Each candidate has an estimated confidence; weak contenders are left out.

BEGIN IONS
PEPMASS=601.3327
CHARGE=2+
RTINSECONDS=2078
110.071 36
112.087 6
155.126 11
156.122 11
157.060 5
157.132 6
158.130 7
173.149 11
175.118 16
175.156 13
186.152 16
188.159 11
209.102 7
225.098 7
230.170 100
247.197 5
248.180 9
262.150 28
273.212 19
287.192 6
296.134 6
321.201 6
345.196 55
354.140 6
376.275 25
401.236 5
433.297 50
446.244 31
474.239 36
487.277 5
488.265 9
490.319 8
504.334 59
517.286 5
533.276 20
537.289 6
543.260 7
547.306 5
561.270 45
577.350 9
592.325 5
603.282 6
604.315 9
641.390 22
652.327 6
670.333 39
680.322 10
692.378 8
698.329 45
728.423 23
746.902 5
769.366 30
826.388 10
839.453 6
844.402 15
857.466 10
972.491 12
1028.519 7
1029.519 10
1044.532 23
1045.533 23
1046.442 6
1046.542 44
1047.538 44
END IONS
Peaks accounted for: 376.275: y1 +K[+229.1629] | 433.297: y2 +G | 504.334: y3 +A | 641.390: y4 +H | 321.201: y4^2+ | 728.423: y5 +S | 857.466: y6 +E | 345.196: b1 +[+229.1629]-D | 474.239: b2 +E | 561.270: b3 +S | 698.329: b4 +H | 769.366: b5 +A | 826.388: b6 +G | 839.453: y6-H2O | 543.260: b3-H2O | 680.322: b4-H2O | 446.244: a2 | 533.276: a3 | 670.333: a4 | 592.325: parent-H2O^2+ | 209.102: int. HA | 225.098: int. SH | 296.134: int. SHA | 354.140: int. ESH | 110.071: imm H | 230.170: cleaved tag
Rank 1: [+229.1629]-DESHAGK[+229.1629] - almost certain
Mods: a TMT 6/10/11-plex tag on the N-terminus and a TMT 6/10/11-plex tag on K7
Monoisotopic mass: 1200.6504 Da
Precursor mass error: +0.3 ppm
Explained intensity: 61%
Cleavages seen: 6 of 6
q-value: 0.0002
Precursor neutral mass: 1200.651 Da
Residues whose order the peaks leave open: none

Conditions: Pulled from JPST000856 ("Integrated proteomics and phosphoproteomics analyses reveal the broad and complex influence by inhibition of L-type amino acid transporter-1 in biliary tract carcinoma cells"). Sampled organism(s): Homo sapiens. Digestion of the proteins employed trypsin. Note that the instrument was Q Exactive.